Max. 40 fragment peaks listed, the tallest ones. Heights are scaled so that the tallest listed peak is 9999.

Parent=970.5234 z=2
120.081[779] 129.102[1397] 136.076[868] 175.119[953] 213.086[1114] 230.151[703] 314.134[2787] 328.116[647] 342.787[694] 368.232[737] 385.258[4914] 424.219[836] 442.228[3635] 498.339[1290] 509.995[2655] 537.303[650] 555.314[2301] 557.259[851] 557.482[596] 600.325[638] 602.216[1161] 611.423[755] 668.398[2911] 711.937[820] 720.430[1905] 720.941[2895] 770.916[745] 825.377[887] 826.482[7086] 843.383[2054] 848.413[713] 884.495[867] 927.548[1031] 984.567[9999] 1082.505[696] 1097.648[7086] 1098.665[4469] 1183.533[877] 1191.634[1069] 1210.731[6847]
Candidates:
* [+42.0106]-MDPDTKLIGNMALLPIR, probability 99%
Chemical formula: C85H146N22O25S2; Calculated mass: 1939.0271 Da; Error: +2.7 ppm; Measured neutral mass: 1939.032 Da; Residues the ladder does not order: M1-D2, P3-T5, N10-A12, P15-I16
Matched peaks: 175.119 y1 | 213.086 int DP | 230.151 int TK | 314.134 int PDT | 328.116 int DPD | 368.232 y3-NH3 | 385.258 y3 | 442.228 int PDTK | 498.339 y4 | 555.314 int PDTKL | 602.216 b5 | 611.423 y5 | 668.398 int PDTKLI | 711.937 y13-NH3^2 | 825.377 b7-H2O | 826.482 y15^2 | 843.383 b7 | 927.548 y8 | 984.567 y9 | 1097.648 y10 | 1210.731 y11

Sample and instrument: Sampled organism(s): Homo sapiens. The data were collected using HCD fragmentation.